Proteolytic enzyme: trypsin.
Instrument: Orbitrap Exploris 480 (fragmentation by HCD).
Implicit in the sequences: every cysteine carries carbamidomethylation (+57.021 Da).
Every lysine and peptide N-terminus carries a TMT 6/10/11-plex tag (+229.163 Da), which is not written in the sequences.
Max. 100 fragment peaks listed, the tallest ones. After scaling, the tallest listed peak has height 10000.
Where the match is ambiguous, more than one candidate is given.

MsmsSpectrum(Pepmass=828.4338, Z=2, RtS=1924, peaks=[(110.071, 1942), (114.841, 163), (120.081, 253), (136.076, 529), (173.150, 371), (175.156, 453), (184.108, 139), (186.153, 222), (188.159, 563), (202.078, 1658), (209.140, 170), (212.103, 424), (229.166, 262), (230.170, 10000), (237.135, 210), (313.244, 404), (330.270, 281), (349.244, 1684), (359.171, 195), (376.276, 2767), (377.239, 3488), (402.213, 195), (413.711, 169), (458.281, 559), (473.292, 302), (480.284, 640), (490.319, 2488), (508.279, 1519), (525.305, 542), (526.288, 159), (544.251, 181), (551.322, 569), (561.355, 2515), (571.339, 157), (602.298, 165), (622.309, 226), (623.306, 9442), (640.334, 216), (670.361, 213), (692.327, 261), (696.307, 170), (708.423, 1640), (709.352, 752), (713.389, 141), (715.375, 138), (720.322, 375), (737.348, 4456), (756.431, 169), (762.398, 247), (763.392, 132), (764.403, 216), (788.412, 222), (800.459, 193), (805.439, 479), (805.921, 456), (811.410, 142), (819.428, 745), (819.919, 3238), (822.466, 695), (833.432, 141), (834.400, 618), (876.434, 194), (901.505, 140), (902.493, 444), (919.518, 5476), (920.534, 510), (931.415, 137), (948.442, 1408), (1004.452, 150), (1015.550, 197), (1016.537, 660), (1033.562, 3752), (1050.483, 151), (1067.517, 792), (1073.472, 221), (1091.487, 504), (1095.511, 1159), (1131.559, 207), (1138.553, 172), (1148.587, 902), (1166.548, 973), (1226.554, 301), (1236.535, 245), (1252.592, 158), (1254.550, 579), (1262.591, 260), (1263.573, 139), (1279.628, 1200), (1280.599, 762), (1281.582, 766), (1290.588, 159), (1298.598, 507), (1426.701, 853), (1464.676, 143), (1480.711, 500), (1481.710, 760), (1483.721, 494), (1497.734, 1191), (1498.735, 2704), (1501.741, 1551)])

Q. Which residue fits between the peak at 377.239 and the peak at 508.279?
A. Gap 131.040: methionine (M), residue mass 131.040.

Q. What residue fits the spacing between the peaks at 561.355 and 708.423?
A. Observed difference: 147.068. Matching residue: phenylalanine (F). Residue mass: 147.068.

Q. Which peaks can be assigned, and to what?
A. 230.170 cleaved tag, 623.306 b(3), 919.518 y(6), 737.348 b(4), 1033.562 y(7), 377.239 b(1), 819.919 precursor-NH3++, 376.276 y(1), 561.355 y(3), 490.319 y(2), 349.244 a(1), 708.423 y(4), 508.279 b(2), 948.442 b(6), 1279.628 y(9), 1095.511 b(7), 1166.548 b(8), 1148.587 y(8), 1067.517 a(7), 1280.599 b(9), 709.352 a(4), 819.428 precursor-H2O++, 822.466 y(5), 1016.537 y(7)-NH3, 480.284 a(2), 834.400 b(5), 805.439 y(5)-NH3, 902.493 y(6)-NH3, 212.103 int. NP, 720.322 b(4)-NH3, 473.292 y(2)-NH3, 1262.591 b(9)-H2O, 120.081 F immonium, 1131.559 y(8)-NH3, 359.171 int. PNF, 544.251 int. PNFAN, 1138.553 a(8), 1252.592 a(9), 1263.573 b(9)-NH3, 184.108 int. NP-CO, 931.415 b(6)-NH3

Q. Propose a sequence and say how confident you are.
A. FMDNPNFANK - 99%

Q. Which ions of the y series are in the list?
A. y1, y2, y3, y4, y5, y6, y7, y8 and y9.

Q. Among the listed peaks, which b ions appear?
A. b1, b2, b3, b4, b5, b6, b7, b8 and b9.